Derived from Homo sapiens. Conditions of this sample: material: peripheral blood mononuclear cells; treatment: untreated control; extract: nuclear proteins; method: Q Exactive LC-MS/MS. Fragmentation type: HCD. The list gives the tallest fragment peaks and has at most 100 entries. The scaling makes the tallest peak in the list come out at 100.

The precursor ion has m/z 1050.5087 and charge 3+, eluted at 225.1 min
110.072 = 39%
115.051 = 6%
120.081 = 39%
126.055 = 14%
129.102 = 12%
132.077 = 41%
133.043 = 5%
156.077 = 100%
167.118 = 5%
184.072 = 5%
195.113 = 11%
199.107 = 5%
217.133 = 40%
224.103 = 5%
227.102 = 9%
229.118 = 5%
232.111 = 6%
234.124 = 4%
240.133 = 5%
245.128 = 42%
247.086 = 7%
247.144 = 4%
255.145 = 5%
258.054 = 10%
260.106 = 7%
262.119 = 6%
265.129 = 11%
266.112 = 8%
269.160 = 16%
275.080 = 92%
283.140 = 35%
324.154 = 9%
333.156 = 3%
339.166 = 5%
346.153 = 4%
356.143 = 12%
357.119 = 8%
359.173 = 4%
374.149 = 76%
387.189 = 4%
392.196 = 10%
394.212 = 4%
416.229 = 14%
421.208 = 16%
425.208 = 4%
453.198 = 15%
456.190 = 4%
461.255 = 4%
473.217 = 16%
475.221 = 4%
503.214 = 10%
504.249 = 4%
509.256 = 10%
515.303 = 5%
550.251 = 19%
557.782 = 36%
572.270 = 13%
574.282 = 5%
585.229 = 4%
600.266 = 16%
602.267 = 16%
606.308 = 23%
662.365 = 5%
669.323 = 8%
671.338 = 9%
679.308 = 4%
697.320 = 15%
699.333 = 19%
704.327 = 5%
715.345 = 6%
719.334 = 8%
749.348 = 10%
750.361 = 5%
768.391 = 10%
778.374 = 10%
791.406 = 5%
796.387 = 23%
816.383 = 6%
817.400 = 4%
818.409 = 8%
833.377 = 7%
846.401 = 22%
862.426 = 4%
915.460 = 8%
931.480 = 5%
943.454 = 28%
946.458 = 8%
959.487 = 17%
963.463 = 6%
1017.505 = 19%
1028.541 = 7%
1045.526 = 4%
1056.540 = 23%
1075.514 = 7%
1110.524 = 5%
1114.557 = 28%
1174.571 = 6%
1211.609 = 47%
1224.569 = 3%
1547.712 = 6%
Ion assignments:
y1	156.077
y2	269.160
y3	416.229
y4	515.303
y5	662.365
y6	791.406
y8	1017.505
y8²⁺	509.256
y9	1114.557
y9²⁺	557.782
y10	1211.609
y10²⁺	606.308
b2	275.080
b3	374.149
b4	473.217
b6	715.345
b13	1547.712
b2-NH3	258.054
b3-NH3	357.119
b4-NH3	456.190
b5-NH3	585.229
a2	247.086
a3	346.153
internal PP-CO	167.118
internal PP	195.113
internal EP-CO	199.107
internal PF-CO	217.133
internal EP	227.102
internal VE	229.118
internal C(cam)V-CO	232.111
internal NF-CO	234.124
internal PF	245.128
internal FV	247.144
internal C(cam)V	260.106
internal NF	262.119
internal PPE	324.154
internal FGQ	333.156
internal EEP	356.143
internal C(cam)VV	359.173
internal KEE	387.189
internal PFF	392.196
internal FVF	394.212
internal PPPE	421.208
internal PPEE	453.198
internal EEPF	503.214
internal PPPEE	550.251
internal PPEEF	600.266
internal PPPEEF	697.320
internal PPEEFV	699.333
internal PEEFVF	749.348
H immonium	110.072
F immonium	120.081
C(cam) immonium	133.043
Suggested sequence: NC(cam)VVELNFGQKEEPFFPPPEEFVFIH
Estimated confidence: very strong
PTMs: carbamidomethylation on C2; Theoretical neutral mass: 3148.5004 Da; Mass error: +1.2 ppm; Matched intensity: 67%; Backbone bonds with an ion: 14 of 25; Protein's organism: Homo sapiens; Precursor neutral mass: 3148.504 Da